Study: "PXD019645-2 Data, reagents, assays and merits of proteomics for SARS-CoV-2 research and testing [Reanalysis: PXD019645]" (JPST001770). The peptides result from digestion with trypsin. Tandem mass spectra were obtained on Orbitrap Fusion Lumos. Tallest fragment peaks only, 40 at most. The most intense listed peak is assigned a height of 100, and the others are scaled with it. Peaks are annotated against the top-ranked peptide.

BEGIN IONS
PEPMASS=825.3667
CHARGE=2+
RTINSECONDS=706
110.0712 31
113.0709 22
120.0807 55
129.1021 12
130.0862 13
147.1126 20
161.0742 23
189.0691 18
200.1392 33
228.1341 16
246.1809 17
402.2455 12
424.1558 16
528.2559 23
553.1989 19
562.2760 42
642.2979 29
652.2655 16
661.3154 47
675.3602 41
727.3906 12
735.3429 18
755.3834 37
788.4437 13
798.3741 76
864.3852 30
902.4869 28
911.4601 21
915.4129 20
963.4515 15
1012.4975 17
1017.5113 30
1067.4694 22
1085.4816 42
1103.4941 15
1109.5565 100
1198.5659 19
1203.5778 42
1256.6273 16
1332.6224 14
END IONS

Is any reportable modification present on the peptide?
Modified: yes (carbamidomethylation on C11).

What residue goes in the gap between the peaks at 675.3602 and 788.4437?
Gap of 113.0835 observed, consistent with residue mass 113.0841 for leucine or isoleucine (L/I).

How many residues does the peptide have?
14 residues long.

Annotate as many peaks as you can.
ion	m/z
y3	402.2455
y4	562.2760
y5	675.3602
y6	788.4437
y7	902.4869
y8	1017.5113
y10	1203.5778
y11	1332.6224
b2	189.0691
a2	161.0742

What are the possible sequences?
GMEEGEDNLLC(+57.02)NLR
Chance of being right: 99%

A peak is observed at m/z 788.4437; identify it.
That peak, m/z 788.4437, is y6: the last 6 residues (LLCNLR), charge 1+.

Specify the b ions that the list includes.
b2.